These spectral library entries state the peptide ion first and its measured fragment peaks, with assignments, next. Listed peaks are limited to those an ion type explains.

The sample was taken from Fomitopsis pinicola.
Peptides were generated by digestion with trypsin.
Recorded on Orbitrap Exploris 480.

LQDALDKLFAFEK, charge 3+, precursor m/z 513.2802
	120.081 = 1.00 immonium F
	129.103 = 0.90 y1-18
	130.086 = 0.21 y1-17
	147.113 = 0.42 y1
	242.150 = 0.23 b2
	300.156 = 0.22 int. DAL
	423.226 = 0.24 y3
	641.332 = 0.31 y5
	648.838 = 0.26 y11^2
	754.420 = 0.39 y6
	997.545 = 0.36 y8
Assignment confidence: 99%